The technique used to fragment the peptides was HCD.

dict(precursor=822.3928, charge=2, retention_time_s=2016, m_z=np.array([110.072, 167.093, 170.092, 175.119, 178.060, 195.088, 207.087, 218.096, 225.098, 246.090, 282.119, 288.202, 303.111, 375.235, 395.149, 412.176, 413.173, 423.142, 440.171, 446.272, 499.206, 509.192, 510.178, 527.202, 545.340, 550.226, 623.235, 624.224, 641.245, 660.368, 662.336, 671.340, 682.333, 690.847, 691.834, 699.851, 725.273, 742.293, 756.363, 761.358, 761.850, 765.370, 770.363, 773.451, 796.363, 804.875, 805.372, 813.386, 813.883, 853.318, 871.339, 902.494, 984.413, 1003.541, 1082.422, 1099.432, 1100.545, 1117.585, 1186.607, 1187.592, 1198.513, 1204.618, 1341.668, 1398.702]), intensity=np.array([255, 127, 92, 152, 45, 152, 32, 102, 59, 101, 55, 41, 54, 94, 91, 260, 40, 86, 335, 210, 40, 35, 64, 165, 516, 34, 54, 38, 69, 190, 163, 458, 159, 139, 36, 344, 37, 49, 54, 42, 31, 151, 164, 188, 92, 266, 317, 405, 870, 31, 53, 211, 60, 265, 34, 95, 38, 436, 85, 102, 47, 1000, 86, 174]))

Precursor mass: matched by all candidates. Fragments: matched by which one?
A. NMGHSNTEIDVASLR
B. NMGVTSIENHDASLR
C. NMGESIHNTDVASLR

Answer: A
b and y ions that find a matching peak: 26 for A, 12 for B and 17 for C.

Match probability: 99%
Annotation: [(1204.618, "y11"), (813.883, "parent-NH3++"), (545.340, "y5"), (671.340, "y12++"), (1117.585, "y10"), (813.386, "parent-H2O++"), (699.851, "y13++"), (440.171, "b4"), (1003.541, "y9"), (412.176, "a4"), (110.072, "imm H"), (902.494, "y8"), (446.272, "y4"), (660.368, "y6"), (773.451, "y7"), (1398.702, "y13"), (527.202, "b5"), (662.336, "y12-H2O++"), (175.119, "y1"), (195.088, "internal GH"), (765.370, "y14++"), (690.847, "y13-H2O++"), (167.093, "internal GH-CO"), (218.096, "a2"), (1187.592, "y11-NH3"), (246.090, "b2"), (375.235, "y3"), (423.142, "b4-NH3"), (1341.668, "y12"), (1186.607, "y11-H2O"), (641.245, "b6"), (510.178, "b5-NH3"), (984.413, "b9"), (225.098, "internal HS"), (282.119, "internal GHS"), (756.363, "y14-H2O++"), (303.111, "b3"), (623.235, "b6-H2O"), (871.339, "b8"), (742.293, "b7"), (1198.513, "b11"), (288.202, "y2"), (499.206, "a5"), (624.224, "b6-NH3"), (725.273, "b7-NH3"), (509.192, "b5-H2O"), (1082.422, "b10-NH3"), (550.226, "b10++"), (207.087, "internal HS-H2O"), (853.318, "b8-H2O")]